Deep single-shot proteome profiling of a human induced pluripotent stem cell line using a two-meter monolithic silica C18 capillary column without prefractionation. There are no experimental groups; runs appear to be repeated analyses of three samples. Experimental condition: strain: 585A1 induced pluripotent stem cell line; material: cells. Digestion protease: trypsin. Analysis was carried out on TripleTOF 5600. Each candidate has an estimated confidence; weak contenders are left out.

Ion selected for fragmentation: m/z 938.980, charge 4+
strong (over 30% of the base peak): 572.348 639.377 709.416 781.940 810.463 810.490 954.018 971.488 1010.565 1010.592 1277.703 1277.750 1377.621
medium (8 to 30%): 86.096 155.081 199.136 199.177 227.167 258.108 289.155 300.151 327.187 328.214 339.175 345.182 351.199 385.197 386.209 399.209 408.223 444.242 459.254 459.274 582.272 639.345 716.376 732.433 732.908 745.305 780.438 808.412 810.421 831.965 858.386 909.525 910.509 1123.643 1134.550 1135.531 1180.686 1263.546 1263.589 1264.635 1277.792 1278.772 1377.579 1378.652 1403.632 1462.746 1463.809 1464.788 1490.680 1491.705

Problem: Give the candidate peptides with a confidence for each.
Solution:
#1 ILTVEDHYYEGGIGEAVSSAVVGEPGITVTHLAVNR [confident]

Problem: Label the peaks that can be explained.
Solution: 86.10 Imm-L/I, 155.08 PG internal, 199.18 a2, 258.11 GEA internal, 459.27 y4, 572.35 y5, 639.38 y12^2, 709.42 y6, 781.94 y15^2, 808.41 b7, 810.46 y7, 909.53 y8, 910.51 y18^2, 954.02 y19^2, 971.49 b8, 1010.57 y9, 1123.64 y10, 1134.55 b9, 1180.69 y11, 1263.59 b10, 1277.75 y12, 1377.62 b12, 1463.81 y14

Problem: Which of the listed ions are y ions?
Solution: y4, y5, y6, y7, y8, y9, y10, y11, y12, y14, y15, y18 and y19.